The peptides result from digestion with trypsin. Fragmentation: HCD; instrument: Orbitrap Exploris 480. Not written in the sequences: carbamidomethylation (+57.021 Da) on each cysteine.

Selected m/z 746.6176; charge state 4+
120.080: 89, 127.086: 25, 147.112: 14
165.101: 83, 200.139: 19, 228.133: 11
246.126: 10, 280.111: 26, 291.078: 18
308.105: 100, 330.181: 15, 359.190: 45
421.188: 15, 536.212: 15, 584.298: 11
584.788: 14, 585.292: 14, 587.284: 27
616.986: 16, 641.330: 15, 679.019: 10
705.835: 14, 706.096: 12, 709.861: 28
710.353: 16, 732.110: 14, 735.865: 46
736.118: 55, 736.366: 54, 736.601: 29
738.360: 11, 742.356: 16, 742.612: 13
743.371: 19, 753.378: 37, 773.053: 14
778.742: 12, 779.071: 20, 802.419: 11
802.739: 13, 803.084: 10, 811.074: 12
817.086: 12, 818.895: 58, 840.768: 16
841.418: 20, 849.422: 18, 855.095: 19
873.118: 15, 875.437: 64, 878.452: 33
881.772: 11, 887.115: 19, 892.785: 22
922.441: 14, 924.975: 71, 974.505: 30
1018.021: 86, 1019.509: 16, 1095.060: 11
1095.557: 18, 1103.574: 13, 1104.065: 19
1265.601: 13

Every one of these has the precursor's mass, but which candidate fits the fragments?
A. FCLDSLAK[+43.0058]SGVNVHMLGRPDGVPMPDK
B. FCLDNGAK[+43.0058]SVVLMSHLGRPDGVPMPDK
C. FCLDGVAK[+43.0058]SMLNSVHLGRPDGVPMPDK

Select B (FCLDNGAK[+43.0058]SVVLMSHLGRPDGVPMPDK).

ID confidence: 90%
Peak labels:
y1 +K: 147.112
y3 +PD: 359.190
y5 +PM: 587.284
y7 +GV: 743.371
y11(2+): 584.788
y12(2+) +L: 641.330
y13(2+) +H: 709.861
y14(2+) +S: 753.378
y15(2+) +M: 818.895
y16(2+) +L: 875.437
y17(2+) +V: 924.975
y17(3+): 616.986
y18(2+) +V: 974.505
y19(2+) +S: 1018.021
y19(3+): 679.019
y20(2+) +K[+43.0058]: 1103.574
y22(3+) +GA: 778.742
y24(3+) +DN: 855.095
y25(3+) +L: 892.785
b2 +FC: 308.105
b3 +L: 421.188
b4 +D: 536.212
y20-NH3(2+): 1095.060
a2: 280.111
precursor-NH3(4+): 742.356
immonium F: 120.080
y11(2+) M+1: 585.292
precursor-NH3(4+) M+1: 742.612
y22(3+) M+1: 779.071
y20-NH3(2+) M+1: 1095.557